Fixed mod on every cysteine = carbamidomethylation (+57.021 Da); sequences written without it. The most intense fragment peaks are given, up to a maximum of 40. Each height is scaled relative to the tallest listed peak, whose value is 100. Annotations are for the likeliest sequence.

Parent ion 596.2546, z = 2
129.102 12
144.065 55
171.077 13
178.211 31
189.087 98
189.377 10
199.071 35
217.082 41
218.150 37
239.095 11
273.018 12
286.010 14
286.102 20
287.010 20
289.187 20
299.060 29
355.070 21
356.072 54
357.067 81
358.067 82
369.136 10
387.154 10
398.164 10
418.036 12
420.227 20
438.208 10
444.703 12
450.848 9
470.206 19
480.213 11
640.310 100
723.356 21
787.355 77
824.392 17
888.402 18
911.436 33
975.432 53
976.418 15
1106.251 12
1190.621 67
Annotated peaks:
y1-H2O: 129.102
a2: 189.087
b2-H2O: 199.071
b2: 217.082
y2: 218.150
b3-H2O: 286.102
y3: 289.187
b4-H2O: 387.154
y4: 420.227
y8^2+: 444.703
y6: 640.310
y7-CH4SO: 723.356
y7: 787.355
y8: 888.402
y9-CH4SO: 911.436
y9: 975.432
Shortlist:
1. DTSTM[+15.9949]GYMAAK	99%
Modified residues: oxidation on M5
Precursor mass error: -0.1 ppm
Explained intensity: 49%
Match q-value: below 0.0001

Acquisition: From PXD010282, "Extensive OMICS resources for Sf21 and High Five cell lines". The study covers Spodoptera frugiperda and Trichoplusia ni. Experimental condition: strain: High Five; material: cells; extract: tryptic peptides, high pH reversed-phase prefractionated; method: MaxQuant Andromeda peak list, HCD FTMS. The digesting enzyme was trypsin. Peaks come from MaxQuant's processed lists, in which most multiply charged fragments are given as 1+.